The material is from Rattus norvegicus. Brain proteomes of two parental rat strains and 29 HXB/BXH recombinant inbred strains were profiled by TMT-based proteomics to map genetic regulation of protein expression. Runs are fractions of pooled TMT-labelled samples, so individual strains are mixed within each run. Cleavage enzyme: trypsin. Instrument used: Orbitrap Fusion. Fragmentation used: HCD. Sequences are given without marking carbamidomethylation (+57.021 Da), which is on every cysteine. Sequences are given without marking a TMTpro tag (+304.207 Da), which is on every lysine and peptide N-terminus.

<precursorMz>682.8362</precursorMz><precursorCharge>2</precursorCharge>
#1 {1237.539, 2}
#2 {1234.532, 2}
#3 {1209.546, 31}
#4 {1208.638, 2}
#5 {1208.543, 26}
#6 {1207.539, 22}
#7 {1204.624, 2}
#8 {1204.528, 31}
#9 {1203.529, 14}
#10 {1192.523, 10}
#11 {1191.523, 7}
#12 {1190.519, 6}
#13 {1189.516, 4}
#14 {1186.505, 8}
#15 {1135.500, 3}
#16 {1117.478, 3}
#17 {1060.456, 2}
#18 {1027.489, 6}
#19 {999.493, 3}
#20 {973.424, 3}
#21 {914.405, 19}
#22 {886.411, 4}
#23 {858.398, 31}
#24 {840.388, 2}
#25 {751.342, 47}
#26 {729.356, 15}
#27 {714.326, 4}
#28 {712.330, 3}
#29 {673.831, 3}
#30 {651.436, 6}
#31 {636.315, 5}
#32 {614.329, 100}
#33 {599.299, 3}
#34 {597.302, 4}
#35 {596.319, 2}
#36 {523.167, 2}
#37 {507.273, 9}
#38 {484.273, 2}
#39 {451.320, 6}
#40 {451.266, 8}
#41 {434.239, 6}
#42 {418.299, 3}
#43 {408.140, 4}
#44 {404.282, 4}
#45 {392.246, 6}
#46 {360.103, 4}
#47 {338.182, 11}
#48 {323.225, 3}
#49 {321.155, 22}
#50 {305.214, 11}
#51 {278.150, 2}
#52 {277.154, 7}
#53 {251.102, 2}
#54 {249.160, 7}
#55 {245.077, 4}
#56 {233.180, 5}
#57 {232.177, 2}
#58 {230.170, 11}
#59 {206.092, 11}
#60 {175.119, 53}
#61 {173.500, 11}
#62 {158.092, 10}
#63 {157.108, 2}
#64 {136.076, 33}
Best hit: SDEDYLYR
Estimated confidence: 0.99
PTMs: only the fixed ones
Theoretical neutral mass: 1363.6581 Da
Precursor mass error: -0.1 ppm
Explained intensity: 64%
Backbone bonds with an ion: 7 of 7
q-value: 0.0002
Organism: Rattus norvegicus
Observed mass: 1363.658 Da
Fragment ions:
136.076 → immonium Y
157.108 → y1-H2O+
158.092 → y1-NH3+
175.119 → y1+
245.077 → int DE
249.160 → int YL-CO
277.154 → int YL
305.214 → tag ion
321.155 → y2-NH3+
338.182 → y2+
360.103 → int DED
392.246 → b1+
408.140 → int EDY
434.239 → y3-NH3+
451.266 → y3+
507.273 → b2+
523.167 → int DEDY
596.319 → y4-H2O+
597.302 → y4-NH3+
614.329 → y4+
636.315 → b3+
673.831 → parent-H2O++
712.330 → y5-NH3+
729.356 → y5+
751.342 → b4+
840.388 → y6-H2O+
858.398 → y6+
886.411 → a5+
914.405 → b5+
973.424 → y7+
999.493 → a6+
1027.489 → b6+